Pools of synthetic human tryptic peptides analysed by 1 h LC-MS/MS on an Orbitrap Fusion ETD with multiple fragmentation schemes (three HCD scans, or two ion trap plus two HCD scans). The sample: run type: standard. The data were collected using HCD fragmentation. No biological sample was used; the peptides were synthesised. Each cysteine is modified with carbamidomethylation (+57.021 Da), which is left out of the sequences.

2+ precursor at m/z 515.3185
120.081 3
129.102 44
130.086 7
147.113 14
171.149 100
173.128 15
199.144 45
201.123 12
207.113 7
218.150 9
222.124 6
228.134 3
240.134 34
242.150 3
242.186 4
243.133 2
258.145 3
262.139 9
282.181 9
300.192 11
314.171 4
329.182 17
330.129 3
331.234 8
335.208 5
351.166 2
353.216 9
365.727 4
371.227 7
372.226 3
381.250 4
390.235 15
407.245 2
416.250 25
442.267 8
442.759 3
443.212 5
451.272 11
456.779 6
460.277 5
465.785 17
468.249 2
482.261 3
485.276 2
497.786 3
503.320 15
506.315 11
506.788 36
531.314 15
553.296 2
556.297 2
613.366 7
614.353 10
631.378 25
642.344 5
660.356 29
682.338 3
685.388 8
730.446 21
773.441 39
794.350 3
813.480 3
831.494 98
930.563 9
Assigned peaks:
m/z 171.149: a2
m/z 831.494: y7
m/z 199.144: b2
m/z 129.102: y1-18
m/z 416.250: y7^2
m/z 631.378: y5
m/z 730.446: y6
m/z 465.785: y8^2
m/z 329.182: int TVQ
m/z 503.320: y4
m/z 173.128: int VT-28
m/z 390.235: y3
m/z 147.113: y1
m/z 201.123: int VT
m/z 506.315: p-18^2
m/z 300.192: b3
m/z 614.353: y5-17
m/z 930.563: y8
m/z 262.139: y2
m/z 282.181: b3-18
m/z 442.267: b8^2
m/z 130.086: y1-17
m/z 613.366: y5-18
m/z 456.779: y8-18^2
m/z 381.250: b4-18
m/z 365.727: y6^2
m/z 242.186: int IK
m/z 813.480: y7-18
m/z 372.226: y3-18
m/z 228.134: int VQ
m/z 242.150: int QI
m/z 407.245: y7-18^2
m/z 485.276: int QIKD
Proposed sequence: VVTVQIKDK - firm
Modified residues: none; Monoisotopic mass: 1028.6230 Da; Error: -0.5 ppm; Explained intensity: 68%; Backbone bonds with an ion: 8 of 8; Residues the ladder does not order: none